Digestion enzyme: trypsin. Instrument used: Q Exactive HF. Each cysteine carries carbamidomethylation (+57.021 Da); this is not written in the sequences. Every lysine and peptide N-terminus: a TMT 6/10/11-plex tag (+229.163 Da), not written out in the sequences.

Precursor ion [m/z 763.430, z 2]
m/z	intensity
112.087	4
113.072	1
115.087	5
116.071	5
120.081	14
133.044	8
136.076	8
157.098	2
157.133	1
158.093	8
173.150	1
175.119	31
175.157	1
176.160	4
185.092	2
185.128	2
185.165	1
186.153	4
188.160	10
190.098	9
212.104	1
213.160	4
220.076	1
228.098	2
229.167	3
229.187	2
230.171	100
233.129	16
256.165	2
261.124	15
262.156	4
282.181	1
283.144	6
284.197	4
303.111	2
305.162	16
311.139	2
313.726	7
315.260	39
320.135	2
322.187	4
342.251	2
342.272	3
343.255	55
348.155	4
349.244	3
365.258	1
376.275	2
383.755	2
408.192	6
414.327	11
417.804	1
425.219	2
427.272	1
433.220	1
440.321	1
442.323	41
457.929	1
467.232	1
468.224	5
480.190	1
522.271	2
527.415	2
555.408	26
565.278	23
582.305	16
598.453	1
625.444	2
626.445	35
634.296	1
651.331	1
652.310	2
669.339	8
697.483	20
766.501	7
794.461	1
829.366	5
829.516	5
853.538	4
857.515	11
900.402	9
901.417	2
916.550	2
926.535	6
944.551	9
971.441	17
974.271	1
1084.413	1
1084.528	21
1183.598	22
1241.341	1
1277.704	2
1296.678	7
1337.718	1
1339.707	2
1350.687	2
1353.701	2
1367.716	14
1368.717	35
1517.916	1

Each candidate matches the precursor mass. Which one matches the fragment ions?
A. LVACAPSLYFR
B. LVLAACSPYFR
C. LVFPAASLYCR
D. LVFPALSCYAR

B: LVLAACSPYFR.

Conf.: secure, 99%
Peak assignments: 230.171 is whole tag; 343.255 is b1; 442.323 is b2; 315.260 is a1; 626.445 is b4; 175.119 is y1; 555.408 is b3; 565.278 is y4-NH3; 1183.598 is y10; 1084.528 is y9; 697.483 is b5; 971.441 is y8; 233.129 is PY-CO internal; 305.162 is y2-NH3; 582.305 is y4; 261.124 is PY internal; 120.081 is imm. F; 857.515 is b6; 414.327 is a2; 944.551 is b7; 900.402 is y7; 158.093 is y1-NH3; 136.076 is imm. Y; 133.044 is imm. C(cam); 669.339 is y5; 283.144 is YF-CO internal; 408.192 is PYF internal; 926.535 is b7-H2O; 468.224 is y3-NH3; 829.516 is a6; 829.366 is y6; 348.155 is SPY internal; 284.197 is VLA internal; 112.087 is imm. R-NH3; 322.187 is y2; 213.160 is VL internal; 652.310 is y5-NH3; 185.092 is SP internal; 185.128 is LA internal; 311.139 is YF internal; 916.550 is a7; 256.165 is LAA internal; 303.111 is AAC internal; 527.415 is a3; 157.098 is SP-CO internal; 185.165 is VL-CO internal; 598.453 is a4; 651.331 is y5-H2O; 157.133 is LA-CO internal